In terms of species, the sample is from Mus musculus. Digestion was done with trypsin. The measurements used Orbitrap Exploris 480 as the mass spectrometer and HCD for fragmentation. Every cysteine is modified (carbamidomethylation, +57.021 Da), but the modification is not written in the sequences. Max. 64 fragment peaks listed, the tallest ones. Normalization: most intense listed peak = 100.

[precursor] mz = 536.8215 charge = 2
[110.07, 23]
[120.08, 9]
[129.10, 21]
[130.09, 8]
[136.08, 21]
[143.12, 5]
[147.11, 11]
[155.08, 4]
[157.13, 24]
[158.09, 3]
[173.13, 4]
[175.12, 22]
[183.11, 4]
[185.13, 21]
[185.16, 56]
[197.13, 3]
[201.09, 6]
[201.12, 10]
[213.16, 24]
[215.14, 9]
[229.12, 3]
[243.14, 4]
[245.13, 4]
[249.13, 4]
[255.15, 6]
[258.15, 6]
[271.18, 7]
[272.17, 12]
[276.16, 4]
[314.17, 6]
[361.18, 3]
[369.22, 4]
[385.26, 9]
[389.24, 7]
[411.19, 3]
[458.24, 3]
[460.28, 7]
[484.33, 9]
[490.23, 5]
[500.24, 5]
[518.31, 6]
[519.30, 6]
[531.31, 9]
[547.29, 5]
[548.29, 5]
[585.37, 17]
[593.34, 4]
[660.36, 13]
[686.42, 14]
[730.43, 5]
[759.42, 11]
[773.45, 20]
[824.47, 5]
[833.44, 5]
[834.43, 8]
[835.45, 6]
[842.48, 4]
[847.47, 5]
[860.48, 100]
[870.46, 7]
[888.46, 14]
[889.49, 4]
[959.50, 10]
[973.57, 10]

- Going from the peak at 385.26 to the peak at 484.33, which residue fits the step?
  It works out to 99.07, which fits valine (V) (residue mass 99.07).

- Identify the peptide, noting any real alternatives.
  VLSSTTVLPR - firm

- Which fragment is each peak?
  158.09  y1-NH3
173.13  int LS-CO
175.12  y1
183.11  int LS-H2O
185.16  a2
201.12  int LS
213.16  b2
255.15  y2-NH3
272.17  y2
385.26  y3
484.33  y4
585.37  y5
686.42  y6
773.45  y7
842.48  y8-H2O
860.48  y8
973.57  y9

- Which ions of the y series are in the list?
  y1, y2, y3, y4, y5, y6, y7, y8 and y9.

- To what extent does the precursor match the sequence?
  Error -0.3 ppm vs. calculated m/z 536.8217.

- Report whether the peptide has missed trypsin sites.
  No missed sites.

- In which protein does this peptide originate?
  Paralemmin-1 (Palm, Q9Z0P4), residues 186 to 195.